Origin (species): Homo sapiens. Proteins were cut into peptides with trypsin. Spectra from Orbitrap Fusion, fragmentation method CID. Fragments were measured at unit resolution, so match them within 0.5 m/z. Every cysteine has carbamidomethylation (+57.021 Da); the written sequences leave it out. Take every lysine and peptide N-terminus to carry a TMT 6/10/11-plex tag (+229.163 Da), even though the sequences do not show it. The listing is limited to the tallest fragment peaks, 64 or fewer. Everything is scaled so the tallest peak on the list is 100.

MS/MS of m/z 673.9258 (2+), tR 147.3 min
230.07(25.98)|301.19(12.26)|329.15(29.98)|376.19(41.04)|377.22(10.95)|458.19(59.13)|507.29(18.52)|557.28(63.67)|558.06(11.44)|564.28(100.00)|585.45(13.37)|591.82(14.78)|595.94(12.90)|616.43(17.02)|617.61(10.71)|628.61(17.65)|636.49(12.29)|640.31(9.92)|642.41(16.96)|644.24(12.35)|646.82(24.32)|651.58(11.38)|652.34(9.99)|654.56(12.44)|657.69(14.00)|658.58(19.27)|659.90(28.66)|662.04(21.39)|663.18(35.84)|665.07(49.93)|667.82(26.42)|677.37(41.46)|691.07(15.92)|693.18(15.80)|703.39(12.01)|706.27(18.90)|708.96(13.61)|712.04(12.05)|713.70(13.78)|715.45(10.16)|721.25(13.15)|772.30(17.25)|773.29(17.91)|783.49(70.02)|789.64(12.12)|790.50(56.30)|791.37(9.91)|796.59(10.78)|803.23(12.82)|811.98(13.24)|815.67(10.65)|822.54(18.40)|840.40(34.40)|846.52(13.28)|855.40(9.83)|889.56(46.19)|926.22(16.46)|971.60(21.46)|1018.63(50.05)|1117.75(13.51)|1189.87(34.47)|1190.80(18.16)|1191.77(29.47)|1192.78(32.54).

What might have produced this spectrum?
* VEVLLGMK - very strong

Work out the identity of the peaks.
m/z 376.19: y1
m/z 507.29: y2
m/z 564.28: y3
m/z 677.37: y4
m/z 790.50: y5
m/z 889.56: y6
m/z 1018.63: y7
m/z 329.15: b1
m/z 458.19: b2
m/z 557.28: b3
m/z 783.49: b5
m/z 840.40: b6
m/z 971.60: b7
m/z 822.54: b6-H2O
m/z 301.19: a1
m/z 642.41: a4
m/z 665.07: parent-H2O^2+
m/z 377.22: y1 M+1
m/z 791.37: y5 M+1